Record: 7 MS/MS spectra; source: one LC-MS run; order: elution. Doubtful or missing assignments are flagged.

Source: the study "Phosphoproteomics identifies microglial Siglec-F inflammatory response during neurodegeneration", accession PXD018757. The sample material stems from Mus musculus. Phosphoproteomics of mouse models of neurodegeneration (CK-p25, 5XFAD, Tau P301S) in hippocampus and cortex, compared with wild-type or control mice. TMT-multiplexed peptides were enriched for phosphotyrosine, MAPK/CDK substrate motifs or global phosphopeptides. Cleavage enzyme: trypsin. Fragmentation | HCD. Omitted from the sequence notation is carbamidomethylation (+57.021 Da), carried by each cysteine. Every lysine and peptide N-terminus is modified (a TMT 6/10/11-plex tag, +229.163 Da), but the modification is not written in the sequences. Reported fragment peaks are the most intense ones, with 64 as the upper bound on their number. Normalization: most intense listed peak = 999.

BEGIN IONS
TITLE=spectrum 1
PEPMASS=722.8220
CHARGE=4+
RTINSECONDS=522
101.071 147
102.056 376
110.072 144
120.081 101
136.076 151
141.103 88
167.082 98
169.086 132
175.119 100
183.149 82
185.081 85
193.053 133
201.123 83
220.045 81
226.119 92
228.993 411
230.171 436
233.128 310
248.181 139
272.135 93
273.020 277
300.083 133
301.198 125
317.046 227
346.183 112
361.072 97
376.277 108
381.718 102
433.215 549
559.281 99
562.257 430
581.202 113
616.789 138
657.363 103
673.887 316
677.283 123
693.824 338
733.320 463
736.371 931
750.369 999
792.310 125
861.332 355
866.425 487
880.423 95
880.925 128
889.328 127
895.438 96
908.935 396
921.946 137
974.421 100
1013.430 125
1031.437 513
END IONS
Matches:
- DSEGDSQGARPGLPYGLS[Phospho]DDESGGGR	high
Mods: phosphorylation on S18
Share of listed intensity explained: 54%
Bonds covered: 12 of 25
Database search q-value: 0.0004
Protein: Zinc finger protein 513 (Znf513, Q6PD29)
Protein's organism: Mus musculus
Order not fixed by the main ion series: D1-D5, S6-R10, P11-G12, P14-Y15, L17-S18
Peak identities: 101.07: imm Q, 102.06: imm E, 136.08: imm Y, 175.12: y1, 230.17: cleaved tag, 272.14: y3-NH3, 346.18: y4, 433.22: y5, 562.26: y6, 616.79: b10 2+, 677.28: y7, 693.82: b12 2+, 733.32: b5, 750.37: b13 2+, 792.31: y8, 861.33: y9-H3PO4, 880.42: b15 2+, 880.93: b15 2+ isotope, 908.94: b16 2+, 921.95: y19-H3PO4 2+, 974.42: y10-H3PO4, 1031.44: y11-H3PO4

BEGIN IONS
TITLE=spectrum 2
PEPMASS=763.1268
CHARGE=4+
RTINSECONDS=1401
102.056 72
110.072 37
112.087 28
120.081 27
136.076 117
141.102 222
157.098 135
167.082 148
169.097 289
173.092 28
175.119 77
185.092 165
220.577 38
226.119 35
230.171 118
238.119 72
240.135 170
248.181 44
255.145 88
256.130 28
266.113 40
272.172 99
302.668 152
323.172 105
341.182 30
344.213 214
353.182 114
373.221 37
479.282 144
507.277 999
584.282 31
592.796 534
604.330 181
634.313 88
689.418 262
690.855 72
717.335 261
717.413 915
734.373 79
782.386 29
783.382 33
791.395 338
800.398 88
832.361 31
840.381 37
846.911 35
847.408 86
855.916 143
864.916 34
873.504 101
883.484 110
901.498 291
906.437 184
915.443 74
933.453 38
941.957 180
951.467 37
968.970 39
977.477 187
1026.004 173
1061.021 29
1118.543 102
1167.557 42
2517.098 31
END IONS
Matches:
- NYPLPSPAATEGGSLT[Phospho]PVRDSPCTPR	high
Mods: phosphorylation on T16
Share of listed intensity explained: 87%
Bonds covered: 12 of 25
Protein: Regulatory-associated protein of mTOR (Rptor, Q8K4Q0)
Protein's organism: Mus musculus
Order not fixed by the main ion series: P5-S6, P7-E11, G12-T16, P17-R19, S21-C23
Peak identities: 102.06: imm E, 112.09: imm R-NH3, 136.08: imm Y, 141.10: internal PA-CO, 157.10: internal PS-CO, 167.08: internal PS-H2O, 169.10: internal PA, 173.09: internal AT, 175.12: y1, 185.09: internal PS, 230.17: cleaved tag, 238.12: internal SPA-H2O, 240.14: internal PAA, 255.15: y2-NH3, 256.13: internal SPA, 272.17: y2, 341.18: internal PAAT, 344.21: b1, 353.18: internal PSPA, 373.22: y3, 479.28: a2, 507.28: b2, 584.28: y10-NH3 2+, 592.80: y10 2+, 604.33: b3, 634.31: y11-H3PO4 2+, 689.42: a4, 690.86: y12-H3PO4 2+, 717.34: y6, 717.41: b4, 734.37: y13-H3PO4 2+, 791.40: y15-H3PO4 2+, 832.36: y7, 840.38: y15 2+, 855.92: y16-H3PO4 2+, 873.50: a6, 883.48: b6-H2O, 901.50: b6, 906.44: y17-H3PO4 2+, 941.96: y18-H3PO4 2+, 977.48: y19-H3PO4 2+, 1026.00: y20-H3PO4 2+, 1167.56: y10-NH3

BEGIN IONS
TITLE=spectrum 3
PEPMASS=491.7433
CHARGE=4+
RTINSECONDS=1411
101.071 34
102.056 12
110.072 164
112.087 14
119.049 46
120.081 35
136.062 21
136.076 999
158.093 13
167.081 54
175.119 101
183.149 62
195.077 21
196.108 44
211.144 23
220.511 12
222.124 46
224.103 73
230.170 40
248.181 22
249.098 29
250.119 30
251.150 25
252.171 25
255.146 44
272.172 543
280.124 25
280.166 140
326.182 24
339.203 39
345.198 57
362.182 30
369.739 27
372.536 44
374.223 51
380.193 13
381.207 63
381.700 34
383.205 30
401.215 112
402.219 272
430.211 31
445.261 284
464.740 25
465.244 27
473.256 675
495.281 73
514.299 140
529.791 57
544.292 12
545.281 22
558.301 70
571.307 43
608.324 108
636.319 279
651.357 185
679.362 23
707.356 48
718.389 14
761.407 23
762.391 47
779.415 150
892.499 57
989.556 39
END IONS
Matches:
- DGAYATS[Phospho]PLQHLEPR	high
Mods: phosphorylation on S7
Share of listed intensity explained: 84%
Bonds covered: 13 of 14
Protein: RIKEN cDNA B630019K06 gene (B630019K06Rik, Q7TNS5)
Protein's organism: Mus musculus
Order not fixed by the main ion series: T6-S7
Peak identities: 101.07: imm Q, 102.06: imm E, 110.07: imm H, 112.09: imm R-NH3, 136.08: imm Y, 158.09: y1-NH3, 175.12: y1, 183.15: internal PL-CO, 211.14: internal PL, 230.17: cleaved tag, 251.15: internal HL, 255.15: y2-NH3, 272.17: y2, 326.18: y5 2+, 339.20: internal PLQ, 345.20: b1, 362.18: internal HLE-H2O, 374.22: a2, 380.19: internal HLE, 381.21: y6-H2O 2+, 381.70: y6-NH3 2+, 383.21: y3-H2O, 401.22: y3, 402.22: b2, 445.26: a3, 473.26: b3, 495.28: y8 2+, 514.30: y4, 529.79: y9-H3PO4 2+, 608.32: a4, 636.32: b4, 651.36: y5, 679.36: a5, 707.36: b5, 718.39: internal PLQHLE, 761.41: y6-H2O, 762.39: y6-NH3, 779.42: y6, 892.50: y7, 989.56: y8

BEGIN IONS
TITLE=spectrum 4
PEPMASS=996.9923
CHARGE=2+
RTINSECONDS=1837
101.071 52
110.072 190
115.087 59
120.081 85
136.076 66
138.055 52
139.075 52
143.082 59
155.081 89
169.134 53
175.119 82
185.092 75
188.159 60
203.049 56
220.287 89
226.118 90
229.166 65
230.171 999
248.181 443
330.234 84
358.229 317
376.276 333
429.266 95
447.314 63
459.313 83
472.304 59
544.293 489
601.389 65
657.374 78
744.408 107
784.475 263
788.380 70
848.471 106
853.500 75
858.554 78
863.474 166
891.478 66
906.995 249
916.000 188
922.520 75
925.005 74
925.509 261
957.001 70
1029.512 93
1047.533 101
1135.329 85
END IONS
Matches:
- QADLSFSS[Phospho]PVEM[Oxidation]K	medium
- QADLSFS[Phospho]SPVEM[Oxidation]K	very low
The peaks do not settle the modification site.
Protein: Heterogeneous nuclear ribonucleoproteins C1/C2 (Hnrnpc, Q9Z204)
Protein's organism: Mus musculus
Peak identities for the first candidate: 101.07: imm Q, 120.08: imm F, 230.17: cleaved tag, 330.23: a1, 358.23: b1, 376.28: y1, 429.27: b2, 459.31: y2-CH4SO, 544.29: b3, 657.37: b4, 744.41: b5, 784.48: y5-CH4SO, 848.47: y5, 891.48: b6, 1047.53: b8-H3PO4

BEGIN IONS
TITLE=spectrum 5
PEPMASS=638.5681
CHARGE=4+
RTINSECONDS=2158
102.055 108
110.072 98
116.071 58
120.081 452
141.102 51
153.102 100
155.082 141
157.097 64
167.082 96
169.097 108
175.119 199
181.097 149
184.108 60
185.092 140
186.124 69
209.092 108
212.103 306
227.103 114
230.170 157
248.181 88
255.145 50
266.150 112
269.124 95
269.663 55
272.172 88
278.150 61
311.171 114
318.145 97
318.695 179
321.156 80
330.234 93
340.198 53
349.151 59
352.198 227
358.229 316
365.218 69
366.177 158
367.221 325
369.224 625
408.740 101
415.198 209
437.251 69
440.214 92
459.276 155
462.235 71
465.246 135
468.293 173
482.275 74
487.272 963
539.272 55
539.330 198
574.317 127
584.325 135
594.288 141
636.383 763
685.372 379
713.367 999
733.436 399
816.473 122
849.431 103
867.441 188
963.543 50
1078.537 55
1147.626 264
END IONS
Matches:
- QEPEPGPNVEPSFT[Phospho]PPAVPPR	high
Mods: phosphorylation on T14
Share of listed intensity explained: 88%
Bonds covered: 13 of 20
Protein: Microtubule-associated protein 1A (Map1a, Q9QYR6)
Protein's organism: Mus musculus
Order not fixed by the main ion series: P5-G6, P7-N8, V9-T14
Peak identities: 102.06: imm E, 120.08: imm F, 141.10: internal PA-CO, 155.08: internal PG, 157.10: internal PS-CO, 167.08: internal PS-H2O, 169.10: internal PA, 175.12: y1, 184.11: internal PN-CO, 185.09: internal PS, 209.09: internal EP-H2O, 212.10: internal PN, 227.10: internal EP, 230.17: cleaved tag, 255.15: y2-NH3, 266.15: internal PPA, 269.12: internal GPN, 272.17: y2, 311.17: internal PNV, 318.70: y6 2+, 330.23: a1, 352.20: y3-NH3, 358.23: b1, 365.22: internal PPAV, 366.18: internal PGPN, 367.22: y7 2+, 369.22: y3, 408.74: y8-H3PO4 2+, 440.21: internal PNVE, 459.28: a2, 465.25: internal PGPNV, 468.29: y4, 482.28: y9-H3PO4 2+, 487.27: b2, 539.33: y5, 574.32: y11-H3PO4 2+, 584.33: b3, 594.29: internal PGPNVE, 636.38: y6, 685.37: a4, 713.37: b4, 733.44: y7, 816.47: y8-H3PO4, 849.43: b6-H2O, 867.44: b6, 963.54: y9-H3PO4, 1078.54: b8, 1147.63: y11-H3PO4

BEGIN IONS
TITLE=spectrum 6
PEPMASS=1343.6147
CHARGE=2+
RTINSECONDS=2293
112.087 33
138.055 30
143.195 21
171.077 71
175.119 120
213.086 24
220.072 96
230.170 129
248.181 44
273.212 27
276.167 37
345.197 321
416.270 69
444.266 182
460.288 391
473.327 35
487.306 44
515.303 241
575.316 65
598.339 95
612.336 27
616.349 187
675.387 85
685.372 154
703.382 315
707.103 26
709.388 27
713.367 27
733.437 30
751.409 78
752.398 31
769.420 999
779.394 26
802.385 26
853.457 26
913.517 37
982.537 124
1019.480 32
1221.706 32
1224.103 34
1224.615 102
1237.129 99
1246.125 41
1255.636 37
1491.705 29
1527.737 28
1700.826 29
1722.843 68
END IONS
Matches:
- DVATSPIS[Phospho]PTENNTT[Phospho]PPDALTR	medium
- DVATSPIS[Phospho]PT[Phospho]ENNTTPPDALTR	very low
- DVATSPISPT[Phospho]ENNTT[Phospho]PPDALTR	very low
The peaks do not settle the modification site.
Protein: Serine/threonine-protein kinase PAK 1 (Pak1, O88643)
Protein's organism: Mus musculus
Peak identities for the first candidate: 112.09: imm R-NH3, 175.12: y1, 213.09: internal PD, 230.17: cleaved tag, 276.17: y2, 345.20: b1, 416.27: a2, 444.27: b2, 460.29: y4, 487.31: a3, 515.30: b3, 575.32: y5, 598.34: b4-H2O, 616.35: b4, 675.39: a5, 685.37: b5-H2O, 703.38: b5, 751.41: y7-H2O, 752.40: y7-NH3, 769.42: y7, 913.52: b7, 982.54: b8-H3PO4

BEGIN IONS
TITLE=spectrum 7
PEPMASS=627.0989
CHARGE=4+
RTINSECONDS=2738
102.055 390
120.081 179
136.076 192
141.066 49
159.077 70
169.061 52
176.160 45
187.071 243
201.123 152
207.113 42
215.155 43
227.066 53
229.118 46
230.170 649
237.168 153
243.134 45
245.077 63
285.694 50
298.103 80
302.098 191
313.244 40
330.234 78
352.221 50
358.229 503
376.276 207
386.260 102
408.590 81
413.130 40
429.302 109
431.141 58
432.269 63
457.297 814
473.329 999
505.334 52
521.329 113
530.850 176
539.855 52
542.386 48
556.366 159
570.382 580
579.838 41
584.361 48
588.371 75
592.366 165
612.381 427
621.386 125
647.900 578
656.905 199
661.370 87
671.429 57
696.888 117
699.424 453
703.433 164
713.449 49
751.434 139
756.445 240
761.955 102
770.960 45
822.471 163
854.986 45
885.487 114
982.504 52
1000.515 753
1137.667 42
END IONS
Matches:
- QVLEGEDIAYKFT[Phospho]PK	high
Mods: phosphorylation on T13
Share of listed intensity explained: 86%
Bonds covered: 12 of 14
Protein: Lamin-B2 (Lmnb2, P21619)
Protein's organism: Mus musculus
Order not fixed by the main ion series: K11-T13
Peak identities: 102.06: imm E, 120.08: imm F, 136.08: imm Y, 159.08: internal EG-CO, 169.06: internal EG-H2O, 187.07: internal EG, 201.12: internal DI-CO, 227.07: internal ED-H2O, 229.12: internal DI, 230.17: cleaved tag, 237.17: y2 2+, 243.13: internal LE, 245.08: internal ED, 302.10: internal GED, 330.23: a1, 352.22: y4-H3PO4 2+, 358.23: b1, 376.28: y1, 429.30: a2, 431.14: internal EGED, 457.30: b2, 473.33: y2, 505.33: internal KF, 521.33: internal YK, 530.85: y5-H3PO4 2+, 542.39: a3, 556.37: y3-H3PO4, 570.38: b3, 579.84: y5 2+, 592.37: internal AYK, 612.38: y6-H3PO4 2+, 647.90: y7-H3PO4 2+, 661.37: y6 2+, 671.43: a4, 696.89: y7 2+, 699.42: b4, 703.43: y4-H3PO4, 756.45: b5, 761.96: y9-H3PO4 2+, 854.99: y11-H3PO4 2+, 885.49: b6, 982.50: b7-H2O, 1000.52: b7